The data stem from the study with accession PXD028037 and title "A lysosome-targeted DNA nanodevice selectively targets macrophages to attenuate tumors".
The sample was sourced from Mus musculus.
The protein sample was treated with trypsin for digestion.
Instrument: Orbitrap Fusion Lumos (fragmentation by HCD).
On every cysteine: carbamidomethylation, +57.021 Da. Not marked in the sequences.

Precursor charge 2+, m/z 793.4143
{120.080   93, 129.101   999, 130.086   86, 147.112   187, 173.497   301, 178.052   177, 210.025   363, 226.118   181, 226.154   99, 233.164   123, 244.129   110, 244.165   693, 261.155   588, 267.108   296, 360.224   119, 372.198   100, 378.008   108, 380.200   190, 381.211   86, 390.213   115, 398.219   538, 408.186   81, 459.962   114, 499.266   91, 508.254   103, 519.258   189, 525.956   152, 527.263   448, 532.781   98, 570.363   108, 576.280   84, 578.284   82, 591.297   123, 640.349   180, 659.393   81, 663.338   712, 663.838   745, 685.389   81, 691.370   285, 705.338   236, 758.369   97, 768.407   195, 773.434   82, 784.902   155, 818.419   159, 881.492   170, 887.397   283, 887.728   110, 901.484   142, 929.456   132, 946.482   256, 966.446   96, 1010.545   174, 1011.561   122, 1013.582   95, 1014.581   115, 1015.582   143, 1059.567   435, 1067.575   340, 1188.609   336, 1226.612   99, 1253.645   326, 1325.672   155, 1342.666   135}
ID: FLHEIQLNCAVNK 0.99
Formula: C70H112N20O20S
Error: +3.7 ppm
Explained intensity: 53%
Backbone bonds with an ion: 10 of 12
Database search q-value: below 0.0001
Protein: Rho GTPase-activating protein 25 (Arhgap25, Q8BYW1)
Residues: 295-307
Organism: Mus musculus
Neutral mass: 1584.814 Da
Fragment matches: 147.112: y1, 360.224: y3, 591.297: y5, 705.338: y6, 818.419: y7, 946.482: y8, 1059.567: y9, 1188.609: y10, 398.219: b3, 527.263: b4, 640.349: b5, 768.407: b6, 881.492: b7, 578.284: b9^2, 1226.612: b10, 1325.672: b11, 663.338: b11^2, 129.101: y1-18, 130.086: y1-17, 244.129: y2-17, 929.456: y8-17, 233.164: a2, 499.266: a4, 784.902: prec-17^2, 267.108: internal HE, 508.254: internal HEIQ, 120.080: F immonium, 663.838: b11^2 M+1